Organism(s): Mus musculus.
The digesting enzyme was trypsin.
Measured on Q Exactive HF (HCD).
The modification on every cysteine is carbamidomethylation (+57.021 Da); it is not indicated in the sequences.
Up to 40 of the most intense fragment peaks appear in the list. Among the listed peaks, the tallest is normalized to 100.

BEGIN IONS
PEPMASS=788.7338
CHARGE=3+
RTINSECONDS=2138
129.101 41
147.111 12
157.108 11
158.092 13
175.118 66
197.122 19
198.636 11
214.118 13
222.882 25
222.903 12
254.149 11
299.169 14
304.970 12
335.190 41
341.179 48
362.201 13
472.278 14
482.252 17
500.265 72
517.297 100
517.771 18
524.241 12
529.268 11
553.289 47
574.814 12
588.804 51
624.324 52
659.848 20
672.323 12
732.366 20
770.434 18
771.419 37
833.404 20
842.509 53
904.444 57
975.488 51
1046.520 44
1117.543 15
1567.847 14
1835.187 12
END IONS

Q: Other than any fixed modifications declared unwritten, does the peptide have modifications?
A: No, nothing to report.

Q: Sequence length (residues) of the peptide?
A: 25 amino acid residues.

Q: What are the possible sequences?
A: DKLAQQHAAAAAAAAAATNQQGSAK
Confidence in the match: very high
Runners-up: -

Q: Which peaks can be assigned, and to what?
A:
129.101,y1-H2O
147.111,y1
214.118,AAA internal
362.201,y4
482.252,b9^2
517.771,b10^2
553.289,b11^2
588.804,b12^2
624.324,b13^2
659.848,b14^2
732.366,y7
833.404,y8
904.444,y9
975.488,y10
1046.520,y11
1117.543,y12